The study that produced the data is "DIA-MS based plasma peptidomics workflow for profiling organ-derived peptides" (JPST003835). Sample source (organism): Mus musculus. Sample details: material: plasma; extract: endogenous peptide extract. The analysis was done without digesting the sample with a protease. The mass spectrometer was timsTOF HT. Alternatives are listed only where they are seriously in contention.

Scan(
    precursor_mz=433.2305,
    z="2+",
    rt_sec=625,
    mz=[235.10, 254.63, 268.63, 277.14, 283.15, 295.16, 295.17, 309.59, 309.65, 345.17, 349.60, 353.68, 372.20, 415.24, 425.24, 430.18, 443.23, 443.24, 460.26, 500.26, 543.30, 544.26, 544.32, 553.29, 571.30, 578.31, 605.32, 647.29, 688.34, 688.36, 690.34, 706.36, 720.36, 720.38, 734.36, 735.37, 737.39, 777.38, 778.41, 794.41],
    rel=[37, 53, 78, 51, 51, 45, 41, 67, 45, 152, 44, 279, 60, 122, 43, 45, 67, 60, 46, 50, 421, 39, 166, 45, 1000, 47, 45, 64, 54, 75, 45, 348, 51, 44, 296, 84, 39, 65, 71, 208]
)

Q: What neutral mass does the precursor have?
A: By the relation M = (m/z − 1.00728) × 2, M is 864.446 Da.

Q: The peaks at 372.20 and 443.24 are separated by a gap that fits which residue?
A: The peaks are 71.04 apart, matching alanine (A) with residue mass 71.04.

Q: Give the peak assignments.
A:
y2+: 295.17
y6+: 737.39
y7+: 794.41
b4+: 372.20
b5+: 443.24
b6+: 571.30
b7+: 734.36
y6-NH3+: 720.36
y7-NH3+: 777.38
b6-H2O+: 553.29
b6-H2O++: 277.14
a5+: 415.24
a6+: 543.30
a7+: 706.36

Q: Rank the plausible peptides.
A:
* AGSRAQYL, 0.98

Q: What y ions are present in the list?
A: y2, y6 and y7.

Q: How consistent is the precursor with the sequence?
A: m/z (calc) = 433.2300; error = +1.2 ppm.

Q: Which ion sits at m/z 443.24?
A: Peak m/z 443.24 -> b5+: the first 5 residues (AGSRA), charge 1+.

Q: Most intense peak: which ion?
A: The m/z 571.30 peak is b6+, meaning the first 6 residues (AGSRAQ), charge 1+.